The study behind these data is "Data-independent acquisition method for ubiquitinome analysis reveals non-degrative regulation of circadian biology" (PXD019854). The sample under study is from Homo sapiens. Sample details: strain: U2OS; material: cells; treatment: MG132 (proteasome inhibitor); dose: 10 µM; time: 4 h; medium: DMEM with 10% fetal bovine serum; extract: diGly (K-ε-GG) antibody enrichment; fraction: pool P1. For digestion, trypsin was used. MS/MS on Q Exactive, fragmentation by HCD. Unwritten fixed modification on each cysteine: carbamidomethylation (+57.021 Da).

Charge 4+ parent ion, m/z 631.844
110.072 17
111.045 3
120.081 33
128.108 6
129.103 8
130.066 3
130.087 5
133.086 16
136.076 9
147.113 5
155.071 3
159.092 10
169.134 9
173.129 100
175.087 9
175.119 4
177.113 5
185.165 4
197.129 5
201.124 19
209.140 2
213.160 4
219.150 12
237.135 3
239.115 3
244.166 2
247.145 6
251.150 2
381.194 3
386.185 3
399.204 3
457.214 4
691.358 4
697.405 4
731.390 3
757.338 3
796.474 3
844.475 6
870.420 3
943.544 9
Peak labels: immonium H at 110.072, immonium F at 120.081, y1-H2O at 129.103, y1-NH3 at 130.087, immonium Y at 136.076, y1 at 147.113, immonium W at 159.092, int. VP-CO at 169.134, a2 at 173.129, int. VL-CO at 185.165, int. VP at 197.129, b2 at 201.124, int. HV-CO at 209.140, int. VL at 213.160, int. FV-CO at 219.150, int. HV at 237.135, int. TH at 239.115, int. FV at 247.145, int. IH at 251.150, int. FTH at 386.185, int. PVW[+15.9949] at 399.204, y3 at 457.214, y10²⁺ at 691.358, y5 at 757.338, y6 at 870.420
What it could be:
  SIFVFTHVLVPVW[+15.9949]IIHYYM[+15.9949]K, speculative
Precursor neutral mass: 2523.347 Da